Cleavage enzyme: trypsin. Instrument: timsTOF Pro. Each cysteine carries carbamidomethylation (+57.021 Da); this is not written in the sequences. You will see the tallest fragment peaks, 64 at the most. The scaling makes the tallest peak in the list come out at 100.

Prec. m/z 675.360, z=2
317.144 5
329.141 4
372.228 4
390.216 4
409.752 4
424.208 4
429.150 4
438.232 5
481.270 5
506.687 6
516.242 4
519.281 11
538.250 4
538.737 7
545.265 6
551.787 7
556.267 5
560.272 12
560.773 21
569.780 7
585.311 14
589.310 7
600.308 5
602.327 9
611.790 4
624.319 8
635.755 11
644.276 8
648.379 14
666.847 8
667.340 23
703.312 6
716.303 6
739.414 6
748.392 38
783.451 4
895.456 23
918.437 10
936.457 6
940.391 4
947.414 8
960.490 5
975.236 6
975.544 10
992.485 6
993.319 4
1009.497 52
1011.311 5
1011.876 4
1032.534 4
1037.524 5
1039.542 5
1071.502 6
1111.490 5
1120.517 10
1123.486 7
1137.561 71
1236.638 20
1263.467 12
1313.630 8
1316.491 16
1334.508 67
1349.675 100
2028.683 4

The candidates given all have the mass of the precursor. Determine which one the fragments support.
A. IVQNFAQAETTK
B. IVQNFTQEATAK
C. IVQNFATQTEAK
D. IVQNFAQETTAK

Candidate B: IVQNFTQEATAK.

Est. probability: 99%
Peaks accounted for: [(372.23, "y4-H2O"), (438.23, "b4-NH3"), (519.28, "y5"), (560.27, "y10-H2O 2+"), (560.77, "y10-NH3 2+"), (585.31, "b5-NH3"), (602.33, "b5"), (666.85, "precursor-NH3 2+"), (748.39, "y7"), (895.46, "y8"), (960.49, "b8"), (992.49, "y9-NH3"), (1009.50, "y9"), (1120.52, "y10-NH3"), (1137.56, "y10"), (1236.64, "y11")]